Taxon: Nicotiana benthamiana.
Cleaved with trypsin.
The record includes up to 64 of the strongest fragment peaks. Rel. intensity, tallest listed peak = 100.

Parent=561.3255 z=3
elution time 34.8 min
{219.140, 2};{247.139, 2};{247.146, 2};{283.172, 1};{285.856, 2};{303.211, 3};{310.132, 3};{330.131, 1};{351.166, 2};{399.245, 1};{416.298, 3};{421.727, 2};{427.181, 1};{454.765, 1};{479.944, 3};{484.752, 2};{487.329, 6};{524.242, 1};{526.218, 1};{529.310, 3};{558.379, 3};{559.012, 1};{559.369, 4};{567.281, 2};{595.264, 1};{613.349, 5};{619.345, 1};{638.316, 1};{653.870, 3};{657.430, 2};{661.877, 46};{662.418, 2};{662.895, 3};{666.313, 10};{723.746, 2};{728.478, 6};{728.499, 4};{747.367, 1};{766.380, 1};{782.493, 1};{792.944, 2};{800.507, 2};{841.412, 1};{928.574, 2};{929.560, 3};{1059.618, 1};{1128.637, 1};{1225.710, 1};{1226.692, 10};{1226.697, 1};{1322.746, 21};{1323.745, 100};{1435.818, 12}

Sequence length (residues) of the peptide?
A total of 16 residues.

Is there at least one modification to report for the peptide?
No, nothing to report.

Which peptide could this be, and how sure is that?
{"VFIPPAEEAAVAALKR": 0.99}

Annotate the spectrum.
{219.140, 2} n/a;{247.139, 2} n/a;{247.146, 2} b2;{283.172, 1} n/a;{285.856, 2} n/a;{303.211, 3} y2;{310.132, 3} n/a;{330.131, 1} AEE internal;{351.166, 2} n/a;{399.245, 1} n/a;{416.298, 3} y3;{421.727, 2} n/a;{427.181, 1} PAEE internal;{454.765, 1} n/a;{479.944, 3} n/a;{484.752, 2} n/a;{487.329, 6} y4;{524.242, 1} n/a;{526.218, 1} n/a;{529.310, 3} y10++;{558.379, 3} y5;{559.012, 1} n/a;{559.369, 4} n/a;{567.281, 2} n/a;{595.264, 1} n/a;{613.349, 5} y12++;{619.345, 1} n/a;{638.316, 1} n/a;{653.870, 3} n/a;{657.430, 2} y6;{661.877, 46} y13++;{662.418, 2} n/a;{662.895, 3} n/a;{666.313, 10} n/a;{723.746, 2} n/a;{728.478, 6} y7;{728.499, 4} n/a;{747.367, 1} n/a;{766.380, 1} n/a;{782.493, 1} y8-NH3;{792.944, 2} n/a;{800.507, 2} n/a;{841.412, 1} n/a;{928.574, 2} y9;{929.560, 3} n/a;{1059.618, 1} n/a;{1128.637, 1} y11;{1225.710, 1} y12;{1226.692, 10} n/a;{1226.697, 1} n/a;{1322.746, 21} y13;{1323.745, 100} n/a;{1435.818, 12} y14

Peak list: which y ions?
y2, y3, y4, y5, y6, y7, y9, y10, y11, y12, y13 and y14.

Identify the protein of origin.
Elongation factor 1-gamma 2-like isoform X2 (LOC104224913, A0A1U7W8J3, Nicotiana sylvestris), residues 121 to 136; it is shared, with other genes numbering 1.

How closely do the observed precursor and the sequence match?
The computed m/z is 561.3260; the error is therefore -1.0 ppm.

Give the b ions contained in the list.
b2.